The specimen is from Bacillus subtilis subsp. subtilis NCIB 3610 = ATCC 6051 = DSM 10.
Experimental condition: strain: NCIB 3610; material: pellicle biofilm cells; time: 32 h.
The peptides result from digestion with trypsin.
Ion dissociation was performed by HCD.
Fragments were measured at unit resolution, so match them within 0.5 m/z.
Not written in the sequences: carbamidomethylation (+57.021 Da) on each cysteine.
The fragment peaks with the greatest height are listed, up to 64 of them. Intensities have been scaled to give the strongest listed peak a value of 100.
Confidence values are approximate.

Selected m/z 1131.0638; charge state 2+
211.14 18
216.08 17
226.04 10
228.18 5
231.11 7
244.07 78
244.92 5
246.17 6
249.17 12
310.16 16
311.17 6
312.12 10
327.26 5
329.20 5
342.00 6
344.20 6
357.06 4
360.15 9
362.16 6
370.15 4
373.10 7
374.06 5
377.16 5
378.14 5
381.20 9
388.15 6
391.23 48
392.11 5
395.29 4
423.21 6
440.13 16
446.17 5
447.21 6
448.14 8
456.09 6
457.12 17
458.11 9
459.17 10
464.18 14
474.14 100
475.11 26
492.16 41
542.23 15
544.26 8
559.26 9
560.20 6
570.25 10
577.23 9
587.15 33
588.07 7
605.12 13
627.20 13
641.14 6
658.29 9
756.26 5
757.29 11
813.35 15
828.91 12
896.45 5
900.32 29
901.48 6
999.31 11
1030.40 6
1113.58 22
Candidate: NEFTLPLVAYNVSGEYSMVK
Confidence: 99%
Close rivals: nothing close
Precursor error: +2.0 ppm
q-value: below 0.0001
From protein: Delta-aminolevulinic acid dehydratase (hemB, P30950)
Protein positions: 262-281
Neutral mass: 2260.113 Da
Fragment matches: y2 (246.17), y3 (377.16), y4 (464.18), y5 (627.20), y6 (756.26), y7 (813.35), y8 (900.32), y9 (999.31), y10 (1113.58), y15^2 (828.91), b2 (244.07), b3 (391.23), b4 (492.16), b5 (605.12), y2-18 (228.18), y3-17 (360.15), y4-18 (446.17), y4-17 (447.21), b2-18 (226.04), b3-18 (373.10), b4-18 (474.14), b5-18 (587.15), b8-18 (896.45), a2 (216.08), a5 (577.23), b3 M+1 (392.11), y8 M+1 (901.48)